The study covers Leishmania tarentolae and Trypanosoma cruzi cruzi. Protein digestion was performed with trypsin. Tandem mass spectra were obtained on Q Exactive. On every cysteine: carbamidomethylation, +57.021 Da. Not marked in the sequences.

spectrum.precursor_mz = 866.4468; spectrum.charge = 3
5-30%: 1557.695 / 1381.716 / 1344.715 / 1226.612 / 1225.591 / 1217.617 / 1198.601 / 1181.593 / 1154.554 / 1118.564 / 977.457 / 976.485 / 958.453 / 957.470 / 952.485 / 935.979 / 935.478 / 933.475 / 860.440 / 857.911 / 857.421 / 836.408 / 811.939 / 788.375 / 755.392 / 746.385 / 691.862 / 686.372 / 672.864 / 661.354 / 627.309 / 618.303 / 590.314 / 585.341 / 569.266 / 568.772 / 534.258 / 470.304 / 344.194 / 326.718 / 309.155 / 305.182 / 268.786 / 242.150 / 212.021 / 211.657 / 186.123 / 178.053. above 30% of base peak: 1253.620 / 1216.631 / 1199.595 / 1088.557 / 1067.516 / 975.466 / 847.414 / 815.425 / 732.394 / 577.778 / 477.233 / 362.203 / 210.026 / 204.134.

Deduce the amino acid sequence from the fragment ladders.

The 3+ precursor ion, m/z 866.4468, has neutral mass 2596.319 Da.

y ions in order from the C-terminus, measured from water plus a proton (19.018):
y2 204.134: +185.116 = a mass that would fit G + K
y3 305.182: +101.048 = T
y4 362.203: +57.021 = G
y5 477.233: +115.030 = D
y6 590.314: +113.081 = L/I
y7 661.354: +71.040 = A
y8 732.394: +71.040 = A
y9 847.414: +115.020 = D
y10 975.466: +128.052 = Q
y11 1088.557: +113.091 = L/I
y12 1216.631: +128.074 = Q
y13 1344.715: +128.084 = K
The whole peptide (MH+) lies 1252.61 above the last y ion, matching unidentified residues

b series (read from the N-terminus; start 1.007, a proton):
b(n) 470.304: +469.297 = unidentified residues
b(n) 585.341: +115.037 = D
b(n) 686.372: +101.031 = T
b(n) 815.425: +129.053 = E
b(n) 952.485: +137.060 = H
b(n) 1067.516: +115.031 = D
b(n) 1154.554: +87.038 = S
b(n) 1253.620: +99.066 = V
b(n) 1381.716: +128.096 = K

Combined: [469.297]DTEHDSVKQLQDAALDGT[185.116]. These steps give only the mass of each gap. Read L as L or I.

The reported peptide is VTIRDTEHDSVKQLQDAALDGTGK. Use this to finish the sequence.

Gap 469.297 -> VTIR (469.301)
Gap 185.116 -> GK (185.116)
Total: 2596.309 Da calculated, 2596.319 Da from the precursor.

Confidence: 99%
Ions assigned:
mz,ion
362.203,y4
1088.557,y11
975.466,y10
1067.516,b9
732.394,y8
1216.631,y12
204.134,y2
477.233,y5
1253.620,b11
847.414,y9
815.425,b7
1199.595,y12-NH3
577.778,b10 2+
746.385,b13-H2O 2+
958.453,y10-NH3
590.314,y6
1217.617,b23-NH3 2+
1344.715,y13
661.354,y7
755.392,b13 2+
933.475,b16 2+
534.258,b9 2+
1381.716,b12
952.485,b8
305.182,y3
1154.554,b10
627.309,b11 2+
1118.564,b20 2+
585.341,b5
568.772,b10-H2O 2+
618.303,b11-H2O 2+
569.266,b10-NH3 2+
860.440,prec-H2O 3+
811.939,b14 2+
186.123,y2-H2O
1198.601,y12-H2O
672.864,y13 2+
957.470,y10-H2O
242.150,QL internal
686.372,b6
470.304,b4
344.194,y4-H2O